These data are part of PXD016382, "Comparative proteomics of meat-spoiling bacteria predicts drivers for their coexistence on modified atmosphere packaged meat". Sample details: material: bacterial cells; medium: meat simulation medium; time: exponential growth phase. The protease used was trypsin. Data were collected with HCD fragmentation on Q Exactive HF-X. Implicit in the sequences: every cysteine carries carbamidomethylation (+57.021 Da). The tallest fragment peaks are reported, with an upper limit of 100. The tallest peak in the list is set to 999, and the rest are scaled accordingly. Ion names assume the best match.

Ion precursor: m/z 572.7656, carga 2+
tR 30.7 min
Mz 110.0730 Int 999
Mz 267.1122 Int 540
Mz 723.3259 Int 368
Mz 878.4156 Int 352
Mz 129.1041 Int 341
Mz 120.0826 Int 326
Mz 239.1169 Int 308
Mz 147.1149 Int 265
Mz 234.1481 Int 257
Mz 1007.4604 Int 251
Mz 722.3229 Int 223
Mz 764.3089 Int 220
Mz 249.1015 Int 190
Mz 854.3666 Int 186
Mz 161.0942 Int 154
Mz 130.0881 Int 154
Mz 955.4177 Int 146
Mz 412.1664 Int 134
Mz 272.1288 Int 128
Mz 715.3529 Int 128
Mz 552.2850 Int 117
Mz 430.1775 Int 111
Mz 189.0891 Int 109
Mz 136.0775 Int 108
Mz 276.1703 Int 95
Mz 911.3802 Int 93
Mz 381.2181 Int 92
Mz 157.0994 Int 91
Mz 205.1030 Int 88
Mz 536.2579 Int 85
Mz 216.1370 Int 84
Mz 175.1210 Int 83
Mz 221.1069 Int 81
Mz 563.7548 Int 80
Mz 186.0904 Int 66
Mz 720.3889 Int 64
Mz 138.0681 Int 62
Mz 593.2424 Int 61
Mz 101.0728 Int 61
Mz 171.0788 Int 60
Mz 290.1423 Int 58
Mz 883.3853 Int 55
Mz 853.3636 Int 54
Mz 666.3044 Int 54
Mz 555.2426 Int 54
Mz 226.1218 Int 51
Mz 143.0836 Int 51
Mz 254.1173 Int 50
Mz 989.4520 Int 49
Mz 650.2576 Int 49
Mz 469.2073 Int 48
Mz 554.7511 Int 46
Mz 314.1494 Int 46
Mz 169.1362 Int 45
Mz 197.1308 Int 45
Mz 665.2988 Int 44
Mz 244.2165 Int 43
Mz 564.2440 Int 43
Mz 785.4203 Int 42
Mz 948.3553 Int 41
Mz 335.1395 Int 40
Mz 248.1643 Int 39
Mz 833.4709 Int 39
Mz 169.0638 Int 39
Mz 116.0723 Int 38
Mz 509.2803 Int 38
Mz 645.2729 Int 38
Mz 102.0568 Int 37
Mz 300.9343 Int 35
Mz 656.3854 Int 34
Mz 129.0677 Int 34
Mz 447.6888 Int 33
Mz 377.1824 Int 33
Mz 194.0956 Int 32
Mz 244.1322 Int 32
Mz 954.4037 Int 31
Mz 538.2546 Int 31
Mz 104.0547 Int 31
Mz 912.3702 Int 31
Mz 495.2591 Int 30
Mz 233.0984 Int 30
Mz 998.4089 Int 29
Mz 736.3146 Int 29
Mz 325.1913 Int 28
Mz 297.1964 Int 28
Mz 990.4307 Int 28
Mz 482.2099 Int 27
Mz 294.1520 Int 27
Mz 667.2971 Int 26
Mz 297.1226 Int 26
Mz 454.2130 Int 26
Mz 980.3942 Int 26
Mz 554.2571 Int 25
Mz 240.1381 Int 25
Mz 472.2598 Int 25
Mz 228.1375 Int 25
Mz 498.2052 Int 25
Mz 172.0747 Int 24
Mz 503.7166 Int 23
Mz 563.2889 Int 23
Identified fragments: 110.0730 is immonium H; 267.1122 is b2; 878.4156 is y7; 129.1041 is y1-H2O; 120.0826 is immonium F; 239.1169 is a2; 147.1149 is y1; 234.1481 is y2; 1007.4604 is y8; 764.3089 is b6; 249.1015 is b2-H2O; 130.0881 is y1-NH3; 412.1664 is b3-H2O; 715.3529 is y6; 552.2850 is y5; 430.1775 is b3; 136.0775 is immonium Y; 911.3802 is b7; 381.2181 is y3; 216.1370 is y2-H2O; 563.7548 is precursor-H2O++; 593.2424 is b4; 883.3853 is a7; 989.4520 is y8-H2O; 335.1395 is int YGN; 102.0568 is immonium E; 495.2591 is y4; 998.4089 is b8; 736.3146 is a6; 990.4307 is y8-NH3; 482.2099 is int YGNF; 297.1226 is b4++; 980.3942 is b8-H2O; 498.2052 is int YYGN; 172.0747 is int GN
Interpretation: HEYYGNFSK
Match confidence: 99%
Molecular formula: C53H69N13O16
Monoisotopic mass: 1143.4985 Da
Precursor mass error: +15.8 ppm
Bonds covered: 8 of 8
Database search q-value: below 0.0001
Order not fixed by the main ion series: none